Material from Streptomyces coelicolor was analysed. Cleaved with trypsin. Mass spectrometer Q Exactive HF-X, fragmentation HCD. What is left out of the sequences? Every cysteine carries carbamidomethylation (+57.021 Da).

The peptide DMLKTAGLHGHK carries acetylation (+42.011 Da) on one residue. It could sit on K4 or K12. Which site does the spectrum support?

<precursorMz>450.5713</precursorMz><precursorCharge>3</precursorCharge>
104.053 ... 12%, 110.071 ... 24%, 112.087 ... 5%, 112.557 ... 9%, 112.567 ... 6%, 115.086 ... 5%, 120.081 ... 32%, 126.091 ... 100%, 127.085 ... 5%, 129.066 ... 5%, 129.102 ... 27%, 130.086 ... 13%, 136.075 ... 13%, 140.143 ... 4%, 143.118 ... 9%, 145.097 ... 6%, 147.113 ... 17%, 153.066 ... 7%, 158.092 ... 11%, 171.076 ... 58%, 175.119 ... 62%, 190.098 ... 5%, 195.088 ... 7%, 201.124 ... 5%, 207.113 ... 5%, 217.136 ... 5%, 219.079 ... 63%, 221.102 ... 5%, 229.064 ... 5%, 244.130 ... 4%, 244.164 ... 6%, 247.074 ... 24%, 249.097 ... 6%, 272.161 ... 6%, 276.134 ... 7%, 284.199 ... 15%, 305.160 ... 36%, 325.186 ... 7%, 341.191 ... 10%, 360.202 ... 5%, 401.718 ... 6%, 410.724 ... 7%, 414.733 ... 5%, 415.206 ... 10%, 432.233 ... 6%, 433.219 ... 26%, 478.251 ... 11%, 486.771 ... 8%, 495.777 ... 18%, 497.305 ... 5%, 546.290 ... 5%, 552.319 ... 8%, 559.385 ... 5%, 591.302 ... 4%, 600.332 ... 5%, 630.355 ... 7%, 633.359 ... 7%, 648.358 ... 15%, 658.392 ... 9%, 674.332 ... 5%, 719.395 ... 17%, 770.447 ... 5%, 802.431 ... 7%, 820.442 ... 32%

The site that agrees with y1+ at 147.113, y7+ at 719.395 and y8+ at 820.442 is K4 and not K12. The modification is located at K4, i.e. DMLK[+42.0106]TAGLHGHK.

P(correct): 99%
Peaks accounted for: 104.053 (Imm-M) | 110.071 (Imm-H) | 126.091 (Imm-K(ac)-NH3) | 129.102 (y1-H2O+) | 130.086 (y1-NH3+) | 143.118 (Imm-K(ac)) | 147.113 (y1+) | 219.079 (a2+) | 229.064 (b2-H2O+) | 247.074 (b2+) | 341.191 (y3+) | 360.202 (y7++) | 401.718 (y8-H2O++) | 410.724 (y8++) | 478.251 (y4+) | 486.771 (y9-H2O++) | 495.777 (y9++) | 552.319 (y10++) | 648.358 (y6+) | 719.395 (y7+) | 802.431 (y8-H2O+) | 820.442 (y8+)